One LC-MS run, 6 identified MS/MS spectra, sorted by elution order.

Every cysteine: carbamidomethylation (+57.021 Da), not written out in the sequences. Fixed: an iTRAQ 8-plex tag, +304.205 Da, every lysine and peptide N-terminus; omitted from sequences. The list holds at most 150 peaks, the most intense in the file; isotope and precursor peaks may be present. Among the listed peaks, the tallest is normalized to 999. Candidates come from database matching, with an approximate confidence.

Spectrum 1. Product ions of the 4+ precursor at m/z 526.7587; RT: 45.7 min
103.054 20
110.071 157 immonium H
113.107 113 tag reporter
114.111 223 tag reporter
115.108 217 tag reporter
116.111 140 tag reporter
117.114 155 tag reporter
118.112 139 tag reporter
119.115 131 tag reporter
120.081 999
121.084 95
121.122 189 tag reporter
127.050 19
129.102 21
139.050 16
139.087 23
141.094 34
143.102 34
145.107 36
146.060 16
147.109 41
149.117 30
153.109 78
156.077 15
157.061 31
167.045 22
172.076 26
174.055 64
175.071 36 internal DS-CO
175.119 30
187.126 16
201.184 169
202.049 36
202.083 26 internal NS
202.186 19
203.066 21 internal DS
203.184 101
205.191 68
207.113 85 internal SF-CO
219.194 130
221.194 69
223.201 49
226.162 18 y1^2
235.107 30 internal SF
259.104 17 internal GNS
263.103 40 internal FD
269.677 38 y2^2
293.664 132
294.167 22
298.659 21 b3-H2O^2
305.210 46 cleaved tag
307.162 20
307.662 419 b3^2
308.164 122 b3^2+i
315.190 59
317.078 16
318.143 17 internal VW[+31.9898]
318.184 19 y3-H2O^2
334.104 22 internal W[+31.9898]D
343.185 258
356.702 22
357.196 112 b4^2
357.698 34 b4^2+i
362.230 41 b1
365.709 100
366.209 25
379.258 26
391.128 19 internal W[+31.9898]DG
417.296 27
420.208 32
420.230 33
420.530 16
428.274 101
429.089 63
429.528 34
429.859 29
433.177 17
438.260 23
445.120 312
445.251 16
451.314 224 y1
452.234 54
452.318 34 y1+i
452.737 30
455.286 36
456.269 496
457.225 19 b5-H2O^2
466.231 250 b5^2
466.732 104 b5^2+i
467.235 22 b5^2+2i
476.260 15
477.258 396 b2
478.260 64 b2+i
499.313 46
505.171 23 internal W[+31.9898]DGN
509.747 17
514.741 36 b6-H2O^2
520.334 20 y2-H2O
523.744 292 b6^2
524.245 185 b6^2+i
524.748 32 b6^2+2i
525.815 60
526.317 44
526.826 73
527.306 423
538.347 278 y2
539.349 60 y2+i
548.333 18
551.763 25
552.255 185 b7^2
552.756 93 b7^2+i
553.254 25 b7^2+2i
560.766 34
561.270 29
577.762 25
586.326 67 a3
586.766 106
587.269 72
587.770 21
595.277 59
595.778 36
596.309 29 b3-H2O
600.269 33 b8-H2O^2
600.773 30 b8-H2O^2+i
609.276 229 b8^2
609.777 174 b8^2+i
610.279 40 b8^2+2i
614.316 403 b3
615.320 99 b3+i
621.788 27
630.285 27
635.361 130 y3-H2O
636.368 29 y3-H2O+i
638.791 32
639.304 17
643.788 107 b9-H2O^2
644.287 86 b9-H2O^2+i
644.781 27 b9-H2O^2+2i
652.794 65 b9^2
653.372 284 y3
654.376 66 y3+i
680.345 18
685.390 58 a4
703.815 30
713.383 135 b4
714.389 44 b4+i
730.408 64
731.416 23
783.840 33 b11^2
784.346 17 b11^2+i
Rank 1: GDHVW[+31.9898]DGNSFDSK, probable
Modified residues: dioxidation on W5; Elemental formula: C77[13C]14H134N24[15N]2O31; Precursor mass error: -2.9 ppm; Share of listed intensity explained: 56%; Bond coverage: 12 of 12; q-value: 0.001; Protein match: Peptidylglycine alpha-amidating monooxygenase (Pam, P14925); Protein positions: 534-546

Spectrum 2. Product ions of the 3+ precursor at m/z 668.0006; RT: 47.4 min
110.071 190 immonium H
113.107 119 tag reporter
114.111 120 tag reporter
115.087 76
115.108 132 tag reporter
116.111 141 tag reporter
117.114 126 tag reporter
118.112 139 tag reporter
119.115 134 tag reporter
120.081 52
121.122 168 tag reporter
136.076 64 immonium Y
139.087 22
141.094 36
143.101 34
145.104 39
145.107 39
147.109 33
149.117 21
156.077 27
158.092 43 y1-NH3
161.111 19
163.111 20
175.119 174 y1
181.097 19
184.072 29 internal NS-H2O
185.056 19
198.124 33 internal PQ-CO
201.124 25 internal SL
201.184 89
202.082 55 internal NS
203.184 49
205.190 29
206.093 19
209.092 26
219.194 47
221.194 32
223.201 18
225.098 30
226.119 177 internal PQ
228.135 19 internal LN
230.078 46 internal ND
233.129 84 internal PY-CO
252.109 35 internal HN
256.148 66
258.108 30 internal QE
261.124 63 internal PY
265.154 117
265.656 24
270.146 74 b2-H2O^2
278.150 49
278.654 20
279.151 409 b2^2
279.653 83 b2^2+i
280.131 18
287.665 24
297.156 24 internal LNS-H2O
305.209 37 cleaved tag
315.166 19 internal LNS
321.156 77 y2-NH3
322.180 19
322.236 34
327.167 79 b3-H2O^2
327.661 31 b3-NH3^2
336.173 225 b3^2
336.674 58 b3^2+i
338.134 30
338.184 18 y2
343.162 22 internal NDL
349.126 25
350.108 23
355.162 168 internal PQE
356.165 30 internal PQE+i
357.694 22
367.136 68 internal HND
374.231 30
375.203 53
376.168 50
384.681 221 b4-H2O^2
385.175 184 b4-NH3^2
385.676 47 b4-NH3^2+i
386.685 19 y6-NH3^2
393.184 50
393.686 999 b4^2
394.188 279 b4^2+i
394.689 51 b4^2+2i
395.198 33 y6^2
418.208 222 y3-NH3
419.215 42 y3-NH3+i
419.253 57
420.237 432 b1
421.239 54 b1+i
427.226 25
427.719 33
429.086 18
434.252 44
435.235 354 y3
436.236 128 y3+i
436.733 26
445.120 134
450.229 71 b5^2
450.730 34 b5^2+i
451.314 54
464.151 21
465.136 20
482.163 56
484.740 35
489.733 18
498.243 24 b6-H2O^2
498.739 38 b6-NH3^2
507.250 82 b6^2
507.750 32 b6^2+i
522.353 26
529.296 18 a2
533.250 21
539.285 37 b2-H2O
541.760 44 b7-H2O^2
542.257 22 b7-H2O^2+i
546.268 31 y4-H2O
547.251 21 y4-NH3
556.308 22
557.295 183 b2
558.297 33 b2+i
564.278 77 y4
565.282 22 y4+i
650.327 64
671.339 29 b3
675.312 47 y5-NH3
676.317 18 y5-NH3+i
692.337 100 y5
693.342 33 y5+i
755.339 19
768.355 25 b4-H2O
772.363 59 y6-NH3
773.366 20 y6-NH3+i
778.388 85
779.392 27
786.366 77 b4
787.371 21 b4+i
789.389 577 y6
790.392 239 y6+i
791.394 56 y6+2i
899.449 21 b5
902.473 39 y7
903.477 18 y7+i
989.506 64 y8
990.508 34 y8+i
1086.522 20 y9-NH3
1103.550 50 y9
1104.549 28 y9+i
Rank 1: N[+0.9840]HNDLNSLPQEPYR, secure
Modified residues: deamidation on N1; Elemental formula: C79[13C]7H132N25[15N]O29; Precursor mass error: -2.9 ppm; Share of listed intensity explained: 80%; Bond coverage: 13 of 13; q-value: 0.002

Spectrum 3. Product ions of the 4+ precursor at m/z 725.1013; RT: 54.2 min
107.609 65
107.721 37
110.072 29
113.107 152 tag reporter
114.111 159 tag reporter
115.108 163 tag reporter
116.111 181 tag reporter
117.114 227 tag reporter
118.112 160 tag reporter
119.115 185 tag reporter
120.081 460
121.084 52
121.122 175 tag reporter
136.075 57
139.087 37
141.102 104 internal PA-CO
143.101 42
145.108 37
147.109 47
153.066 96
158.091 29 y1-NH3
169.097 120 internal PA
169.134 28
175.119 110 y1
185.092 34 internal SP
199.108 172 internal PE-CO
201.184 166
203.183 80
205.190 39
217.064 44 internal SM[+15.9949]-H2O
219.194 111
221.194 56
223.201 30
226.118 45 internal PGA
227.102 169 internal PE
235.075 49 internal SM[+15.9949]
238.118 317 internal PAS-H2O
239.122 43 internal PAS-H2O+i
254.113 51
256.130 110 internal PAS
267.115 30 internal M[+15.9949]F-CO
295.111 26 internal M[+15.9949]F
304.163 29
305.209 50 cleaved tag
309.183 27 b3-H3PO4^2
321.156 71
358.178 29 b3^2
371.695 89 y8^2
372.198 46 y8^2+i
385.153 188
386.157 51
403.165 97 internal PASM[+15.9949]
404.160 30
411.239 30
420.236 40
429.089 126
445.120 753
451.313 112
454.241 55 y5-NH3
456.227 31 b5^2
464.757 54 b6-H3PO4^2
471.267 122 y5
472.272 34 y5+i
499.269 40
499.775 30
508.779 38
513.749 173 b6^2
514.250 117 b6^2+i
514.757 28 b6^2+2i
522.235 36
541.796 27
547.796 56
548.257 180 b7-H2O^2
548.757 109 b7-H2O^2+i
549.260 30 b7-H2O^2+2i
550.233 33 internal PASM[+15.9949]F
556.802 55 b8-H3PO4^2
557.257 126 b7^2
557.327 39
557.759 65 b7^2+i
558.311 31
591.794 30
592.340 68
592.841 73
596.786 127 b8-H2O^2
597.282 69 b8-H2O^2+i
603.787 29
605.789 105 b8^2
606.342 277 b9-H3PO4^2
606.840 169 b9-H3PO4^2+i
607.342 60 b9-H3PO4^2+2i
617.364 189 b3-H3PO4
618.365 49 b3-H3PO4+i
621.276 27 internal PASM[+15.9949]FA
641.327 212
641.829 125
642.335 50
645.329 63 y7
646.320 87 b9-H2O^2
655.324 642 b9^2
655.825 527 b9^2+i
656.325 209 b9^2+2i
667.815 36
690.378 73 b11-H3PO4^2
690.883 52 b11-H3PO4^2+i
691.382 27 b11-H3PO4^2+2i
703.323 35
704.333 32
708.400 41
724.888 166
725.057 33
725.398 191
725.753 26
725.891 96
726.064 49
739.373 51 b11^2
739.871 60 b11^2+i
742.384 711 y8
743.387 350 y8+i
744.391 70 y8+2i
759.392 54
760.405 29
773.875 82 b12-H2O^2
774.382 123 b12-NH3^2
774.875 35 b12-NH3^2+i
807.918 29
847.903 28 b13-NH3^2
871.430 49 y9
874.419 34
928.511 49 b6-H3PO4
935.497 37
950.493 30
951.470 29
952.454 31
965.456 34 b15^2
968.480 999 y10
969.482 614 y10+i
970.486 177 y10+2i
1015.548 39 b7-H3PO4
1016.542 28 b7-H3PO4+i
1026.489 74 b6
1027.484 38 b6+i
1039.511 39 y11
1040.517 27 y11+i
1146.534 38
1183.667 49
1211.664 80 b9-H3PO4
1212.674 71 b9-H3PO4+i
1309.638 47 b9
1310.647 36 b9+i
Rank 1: SRS[+79.9663]PVDSPVPASM[+15.9949]FAPEPSSPGAAR, probable; S[+79.9663]RSPVDSPVPASM[+15.9949]FAPEPSSPGAAR, outside chance
Modified residues: phosphorylation on S3 and oxidation on M13; Elemental formula: C114[13C]7H194N34[15N]O43PS; Precursor mass error: +1.0 ppm; Share of listed intensity explained: 69%; Bond coverage: 14 of 24; Protein match: GTP-binding protein 1 (Gtpbp1, D2XV59); Protein positions: 6-30

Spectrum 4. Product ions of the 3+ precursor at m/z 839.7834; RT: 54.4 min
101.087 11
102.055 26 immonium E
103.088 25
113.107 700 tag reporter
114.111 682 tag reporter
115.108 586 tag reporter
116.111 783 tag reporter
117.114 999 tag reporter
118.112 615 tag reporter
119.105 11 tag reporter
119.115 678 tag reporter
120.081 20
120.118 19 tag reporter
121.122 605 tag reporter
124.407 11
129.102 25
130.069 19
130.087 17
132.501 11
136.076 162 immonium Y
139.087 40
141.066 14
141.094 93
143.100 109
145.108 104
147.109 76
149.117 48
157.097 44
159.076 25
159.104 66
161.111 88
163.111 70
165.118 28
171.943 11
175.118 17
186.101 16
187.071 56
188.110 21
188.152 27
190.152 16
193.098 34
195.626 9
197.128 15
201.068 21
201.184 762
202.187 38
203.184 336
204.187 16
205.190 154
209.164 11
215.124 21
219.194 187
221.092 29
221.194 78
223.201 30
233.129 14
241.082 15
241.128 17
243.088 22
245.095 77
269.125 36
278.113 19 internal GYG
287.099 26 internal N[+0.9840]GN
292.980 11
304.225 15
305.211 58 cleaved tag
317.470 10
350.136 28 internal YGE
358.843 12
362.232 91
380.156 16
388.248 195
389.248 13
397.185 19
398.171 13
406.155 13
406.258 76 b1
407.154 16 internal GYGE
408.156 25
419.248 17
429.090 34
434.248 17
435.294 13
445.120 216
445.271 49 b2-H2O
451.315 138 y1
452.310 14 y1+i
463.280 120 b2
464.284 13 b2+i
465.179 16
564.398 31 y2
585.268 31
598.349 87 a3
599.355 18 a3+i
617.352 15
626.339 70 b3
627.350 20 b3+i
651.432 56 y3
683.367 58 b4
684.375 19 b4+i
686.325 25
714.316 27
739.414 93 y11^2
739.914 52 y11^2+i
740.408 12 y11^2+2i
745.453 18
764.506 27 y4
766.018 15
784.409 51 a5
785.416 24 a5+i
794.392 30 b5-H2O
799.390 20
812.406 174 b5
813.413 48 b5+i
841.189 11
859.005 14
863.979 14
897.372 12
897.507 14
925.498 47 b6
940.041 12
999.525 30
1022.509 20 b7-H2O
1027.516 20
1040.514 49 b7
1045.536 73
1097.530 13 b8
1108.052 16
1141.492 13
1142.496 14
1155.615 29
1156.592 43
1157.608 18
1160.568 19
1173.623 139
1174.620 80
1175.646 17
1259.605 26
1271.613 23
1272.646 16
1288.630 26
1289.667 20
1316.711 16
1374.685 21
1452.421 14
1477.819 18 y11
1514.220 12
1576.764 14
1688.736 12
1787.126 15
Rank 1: TGYGEIN[+0.9840]GNAGEREISLK, probable
Modified residues: deamidation on N7; Elemental formula: C94[13C]14H177N29[15N]2O37; Precursor mass error: -1.9 ppm; Share of listed intensity explained: 61%; Bond coverage: 12 of 17; Protein match: Nuclear FMR1 interacting protein 2 (Nufip2, D3ZC82); Protein positions: 92-109

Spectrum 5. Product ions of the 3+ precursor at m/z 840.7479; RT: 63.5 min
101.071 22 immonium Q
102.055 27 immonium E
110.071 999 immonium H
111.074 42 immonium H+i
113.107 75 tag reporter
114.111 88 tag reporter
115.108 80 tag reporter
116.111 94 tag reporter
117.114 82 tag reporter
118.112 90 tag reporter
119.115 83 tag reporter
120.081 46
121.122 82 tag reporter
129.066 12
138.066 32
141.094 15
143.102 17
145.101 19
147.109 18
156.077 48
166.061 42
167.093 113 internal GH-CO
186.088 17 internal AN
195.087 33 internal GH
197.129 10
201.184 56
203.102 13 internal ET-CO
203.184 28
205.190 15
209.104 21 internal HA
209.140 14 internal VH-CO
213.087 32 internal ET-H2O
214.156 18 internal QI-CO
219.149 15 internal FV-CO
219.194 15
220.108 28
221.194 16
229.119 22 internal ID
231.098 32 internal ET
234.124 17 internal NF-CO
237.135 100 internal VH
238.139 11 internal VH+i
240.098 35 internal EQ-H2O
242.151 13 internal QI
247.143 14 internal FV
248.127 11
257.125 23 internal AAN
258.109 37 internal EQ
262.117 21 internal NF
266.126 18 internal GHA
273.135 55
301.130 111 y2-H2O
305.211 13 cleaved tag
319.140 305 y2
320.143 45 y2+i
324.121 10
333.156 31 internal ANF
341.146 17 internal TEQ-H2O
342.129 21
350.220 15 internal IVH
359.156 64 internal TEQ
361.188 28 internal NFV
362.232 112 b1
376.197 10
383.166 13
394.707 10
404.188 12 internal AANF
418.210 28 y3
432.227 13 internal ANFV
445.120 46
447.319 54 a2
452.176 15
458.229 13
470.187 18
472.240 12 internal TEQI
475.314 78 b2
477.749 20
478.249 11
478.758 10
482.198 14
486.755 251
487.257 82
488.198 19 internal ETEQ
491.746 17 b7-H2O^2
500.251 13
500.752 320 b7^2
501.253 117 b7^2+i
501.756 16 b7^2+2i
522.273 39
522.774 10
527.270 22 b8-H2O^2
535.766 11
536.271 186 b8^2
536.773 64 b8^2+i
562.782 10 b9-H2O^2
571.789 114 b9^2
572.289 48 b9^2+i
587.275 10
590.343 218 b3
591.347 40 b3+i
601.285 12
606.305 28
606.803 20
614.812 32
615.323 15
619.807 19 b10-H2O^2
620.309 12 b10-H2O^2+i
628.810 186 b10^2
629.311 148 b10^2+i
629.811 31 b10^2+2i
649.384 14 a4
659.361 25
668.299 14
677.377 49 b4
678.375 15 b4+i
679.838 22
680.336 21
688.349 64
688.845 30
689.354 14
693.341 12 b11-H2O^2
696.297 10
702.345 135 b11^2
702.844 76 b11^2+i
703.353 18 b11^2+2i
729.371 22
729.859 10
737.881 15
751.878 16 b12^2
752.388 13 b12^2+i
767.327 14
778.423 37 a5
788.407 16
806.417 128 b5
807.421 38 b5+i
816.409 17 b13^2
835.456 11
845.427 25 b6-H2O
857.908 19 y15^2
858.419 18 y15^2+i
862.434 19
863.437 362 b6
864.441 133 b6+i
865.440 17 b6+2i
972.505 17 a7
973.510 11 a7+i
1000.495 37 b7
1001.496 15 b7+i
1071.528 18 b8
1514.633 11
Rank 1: GIDSEGHAANFVETEQIVHY, secure
Modified residues: only the fixed ones; Elemental formula: C104[13C]7H166N29[15N]O37; Precursor mass error: -0.7 ppm; Share of listed intensity explained: 80%; Bond coverage: 15 of 19; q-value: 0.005; Protein match: Phosphatidylinositol-3-phosphatase SAC1 (Sacm1l, Q9ES21); Protein positions: 227-246

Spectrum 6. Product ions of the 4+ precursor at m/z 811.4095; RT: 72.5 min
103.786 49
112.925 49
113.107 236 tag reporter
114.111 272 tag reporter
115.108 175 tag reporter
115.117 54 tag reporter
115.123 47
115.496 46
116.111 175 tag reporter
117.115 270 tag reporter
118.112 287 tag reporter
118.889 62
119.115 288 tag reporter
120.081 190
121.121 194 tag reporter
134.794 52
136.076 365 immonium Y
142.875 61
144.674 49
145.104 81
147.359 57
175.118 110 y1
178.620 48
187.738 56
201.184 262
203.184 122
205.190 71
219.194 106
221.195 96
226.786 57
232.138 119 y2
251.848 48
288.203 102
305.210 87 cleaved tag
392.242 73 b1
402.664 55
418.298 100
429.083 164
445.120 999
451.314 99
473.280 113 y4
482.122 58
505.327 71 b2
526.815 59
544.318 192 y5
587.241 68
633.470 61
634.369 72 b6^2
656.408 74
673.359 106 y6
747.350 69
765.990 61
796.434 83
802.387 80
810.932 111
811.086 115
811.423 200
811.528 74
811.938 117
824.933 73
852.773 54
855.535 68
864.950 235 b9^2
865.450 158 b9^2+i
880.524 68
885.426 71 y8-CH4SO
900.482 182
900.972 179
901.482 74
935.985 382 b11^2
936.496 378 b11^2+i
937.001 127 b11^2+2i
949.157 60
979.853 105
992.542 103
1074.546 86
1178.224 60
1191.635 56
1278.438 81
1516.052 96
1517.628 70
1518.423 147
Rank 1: SISDKQQW[+31.9898]DAAIYFM[+15.9949]EEALQGR, probable
Modified residues: dioxidation on W8 and oxidation on M15; Elemental formula: C128[13C]14H220N36[15N]2O46S; Precursor mass error: -2.7 ppm; Share of listed intensity explained: 44%; Bond coverage: 10 of 21; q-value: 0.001; Protein match: Dynamin-like GTPase OPA1, mitochondrial (Opa1, Q2TA68); Protein positions: 734-755

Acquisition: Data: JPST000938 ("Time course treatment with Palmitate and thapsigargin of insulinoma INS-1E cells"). Derived from Rattus rattus. The digesting enzyme was trypsin. Tandem mass spectra were obtained on LTQ Orbitrap Velos by means of HCD fragmentation.